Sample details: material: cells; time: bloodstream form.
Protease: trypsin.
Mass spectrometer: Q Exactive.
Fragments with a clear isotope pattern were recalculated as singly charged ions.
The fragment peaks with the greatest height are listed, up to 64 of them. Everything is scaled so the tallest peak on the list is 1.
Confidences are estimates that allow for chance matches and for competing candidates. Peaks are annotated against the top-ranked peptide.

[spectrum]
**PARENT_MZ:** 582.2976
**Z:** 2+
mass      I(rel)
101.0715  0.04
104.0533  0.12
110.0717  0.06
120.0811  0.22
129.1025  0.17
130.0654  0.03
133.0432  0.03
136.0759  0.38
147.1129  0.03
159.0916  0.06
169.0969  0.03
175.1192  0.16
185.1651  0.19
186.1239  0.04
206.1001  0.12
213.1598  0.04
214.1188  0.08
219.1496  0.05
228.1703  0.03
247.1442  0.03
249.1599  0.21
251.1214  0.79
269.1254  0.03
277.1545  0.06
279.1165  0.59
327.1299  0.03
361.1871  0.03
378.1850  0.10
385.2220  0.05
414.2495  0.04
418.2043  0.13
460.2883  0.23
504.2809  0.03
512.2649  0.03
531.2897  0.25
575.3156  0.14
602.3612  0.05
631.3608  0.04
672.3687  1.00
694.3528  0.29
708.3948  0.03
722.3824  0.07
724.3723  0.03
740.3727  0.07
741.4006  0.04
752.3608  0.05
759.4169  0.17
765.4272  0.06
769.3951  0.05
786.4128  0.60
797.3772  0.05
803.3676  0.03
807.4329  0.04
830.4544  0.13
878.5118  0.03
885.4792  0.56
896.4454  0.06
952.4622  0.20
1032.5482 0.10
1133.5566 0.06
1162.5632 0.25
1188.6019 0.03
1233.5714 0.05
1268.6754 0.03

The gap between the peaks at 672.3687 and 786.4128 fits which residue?
Here the gap is 114.0441, a match for asparagine (N) with its residue mass of 114.0429.

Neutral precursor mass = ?
1162.581 Da [(m/z − 1.00728) × 2].

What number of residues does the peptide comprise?
Peptide length = 10 residues.

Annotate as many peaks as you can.
175.1192 = y1+ | 460.2883 = y4+ | 575.3156 = y5+ | 672.3687 = y6+ | 786.4128 = y7+ | 885.4792 = y8+ | 1032.5482 = y9+ | 279.1165 = b2+ | 378.1850 = b3+ | 251.1214 = a2+ | 186.1239 = internal VN-CO | 214.1188 = internal VN | 219.1496 = internal FV-CO | 247.1442 = internal FV | 327.1299 = internal NPD | 361.1871 = internal FVN | 104.0533 = imm. M | 120.0811 = imm. F

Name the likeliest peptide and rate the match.
MFVNPDALTR
Match confidence: almost certain, 99%
Other possibilities: none close

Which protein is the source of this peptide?
TRAF3-interacting protein 1 C-terminal domain-containing protein (Tb10.70.7880, Q38CJ3), residues 576 to 585.

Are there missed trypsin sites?
There are none.